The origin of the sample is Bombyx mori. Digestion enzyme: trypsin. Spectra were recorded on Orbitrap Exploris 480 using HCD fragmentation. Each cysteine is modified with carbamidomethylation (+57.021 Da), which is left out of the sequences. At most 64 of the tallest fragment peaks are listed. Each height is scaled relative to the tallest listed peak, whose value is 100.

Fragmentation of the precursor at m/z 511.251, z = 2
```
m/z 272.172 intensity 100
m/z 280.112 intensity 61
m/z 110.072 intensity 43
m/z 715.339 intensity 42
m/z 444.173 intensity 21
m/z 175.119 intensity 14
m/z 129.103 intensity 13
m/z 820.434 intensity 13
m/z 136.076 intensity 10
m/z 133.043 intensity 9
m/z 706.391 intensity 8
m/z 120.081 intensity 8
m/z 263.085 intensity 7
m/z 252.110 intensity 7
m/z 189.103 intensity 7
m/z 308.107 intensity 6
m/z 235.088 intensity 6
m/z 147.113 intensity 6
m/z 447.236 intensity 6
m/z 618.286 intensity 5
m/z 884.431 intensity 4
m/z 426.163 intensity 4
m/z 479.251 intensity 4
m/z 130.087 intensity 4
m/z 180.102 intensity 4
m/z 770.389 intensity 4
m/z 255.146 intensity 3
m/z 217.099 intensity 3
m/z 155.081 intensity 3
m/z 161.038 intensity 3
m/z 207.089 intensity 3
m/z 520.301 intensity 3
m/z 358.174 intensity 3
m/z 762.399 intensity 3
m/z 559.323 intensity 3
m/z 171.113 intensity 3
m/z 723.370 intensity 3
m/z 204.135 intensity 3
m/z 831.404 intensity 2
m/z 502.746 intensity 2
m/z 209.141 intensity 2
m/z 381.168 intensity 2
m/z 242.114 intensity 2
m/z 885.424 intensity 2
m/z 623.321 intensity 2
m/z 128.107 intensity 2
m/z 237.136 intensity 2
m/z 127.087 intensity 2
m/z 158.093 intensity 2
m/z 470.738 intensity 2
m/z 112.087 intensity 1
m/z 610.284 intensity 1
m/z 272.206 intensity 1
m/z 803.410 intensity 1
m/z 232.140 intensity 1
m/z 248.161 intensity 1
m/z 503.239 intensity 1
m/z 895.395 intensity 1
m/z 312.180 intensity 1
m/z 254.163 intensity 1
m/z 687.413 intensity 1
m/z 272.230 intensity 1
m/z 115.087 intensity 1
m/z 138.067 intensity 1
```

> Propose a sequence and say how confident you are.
{"HNFSIM[Oxidation]TR": "98%"}

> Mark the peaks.
110.072 -> imm(H), 112.087 -> imm(R-NH3), 120.081 -> imm(F), 158.093 -> y1-NH3, 175.119 -> y1, 252.110 -> b2, 381.168 -> b3-H2O, 479.251 -> parent-CH4SO²⁺, 559.323 -> y5-CH4SO, 623.321 -> y5, 706.391 -> y6-CH4SO, 770.389 -> y6, 820.434 -> y7-CH4SO, 884.431 -> y7

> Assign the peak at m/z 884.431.
m/z 884.431 is identified as y7, representing the last 7 residues (NFSIMTR), charge 1+.

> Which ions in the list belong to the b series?
b2.

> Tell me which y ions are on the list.
y1, y5, y6 and y7.

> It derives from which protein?
Protein Mo25 (A0A8R2MAX9), residues 238 to 245.